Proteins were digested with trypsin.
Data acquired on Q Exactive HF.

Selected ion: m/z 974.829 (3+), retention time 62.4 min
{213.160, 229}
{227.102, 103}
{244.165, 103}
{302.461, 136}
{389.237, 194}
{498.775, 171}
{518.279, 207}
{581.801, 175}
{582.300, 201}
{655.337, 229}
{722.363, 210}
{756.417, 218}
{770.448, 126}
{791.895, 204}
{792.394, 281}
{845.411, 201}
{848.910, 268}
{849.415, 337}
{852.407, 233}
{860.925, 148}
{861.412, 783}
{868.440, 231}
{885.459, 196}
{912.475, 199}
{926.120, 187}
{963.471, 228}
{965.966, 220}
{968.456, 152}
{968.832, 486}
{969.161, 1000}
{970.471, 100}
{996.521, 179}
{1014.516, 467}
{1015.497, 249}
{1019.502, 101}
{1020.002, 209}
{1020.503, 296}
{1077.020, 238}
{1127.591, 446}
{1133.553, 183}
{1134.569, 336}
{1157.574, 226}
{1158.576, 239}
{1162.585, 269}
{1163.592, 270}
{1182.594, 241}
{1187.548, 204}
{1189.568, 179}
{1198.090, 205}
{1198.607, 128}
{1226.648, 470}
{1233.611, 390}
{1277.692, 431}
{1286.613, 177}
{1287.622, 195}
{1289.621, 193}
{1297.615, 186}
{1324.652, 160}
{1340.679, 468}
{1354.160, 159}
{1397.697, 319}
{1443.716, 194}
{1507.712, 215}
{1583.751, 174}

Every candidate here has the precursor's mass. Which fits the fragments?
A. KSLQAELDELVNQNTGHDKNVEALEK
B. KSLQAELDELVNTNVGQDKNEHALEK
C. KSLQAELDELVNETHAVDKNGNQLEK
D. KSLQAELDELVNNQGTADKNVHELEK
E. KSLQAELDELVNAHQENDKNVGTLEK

Answer: D, KSLQAELDELVNNQGTADKNVHELEK. Matched fragment ions of the b and y series: 18 for A, 17 for B, 16 for C, 23 for D and 16 for E.

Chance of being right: 99%
Explained peaks: 213.16 internal LV, 389.24 y3, 498.78 y8²⁺, 518.28 y4, 655.34 y5, 770.45 b7, 791.90 b14²⁺, 792.39 b14²⁺ isotope, 848.91 y15²⁺, 849.42 y15²⁺ isotope, 868.44 y7, 885.46 b8, 968.83 precursor-H2O³⁺, 969.16 precursor-NH3³⁺, 996.52 y8, 1014.52 b9, 1019.50 y18²⁺, 1020.00 y18²⁺ isotope, 1020.50 y18²⁺ 2nd isotope, 1077.02 y19²⁺, 1127.59 b10, 1133.55 y20²⁺, 1134.57 b21²⁺, 1182.59 y10, 1189.57 y21-NH3²⁺, 1198.09 y21²⁺, 1226.65 b11, 1233.61 y22²⁺, 1297.62 y23²⁺, 1340.68 y12, 1354.16 y24²⁺, 1397.70 y25²⁺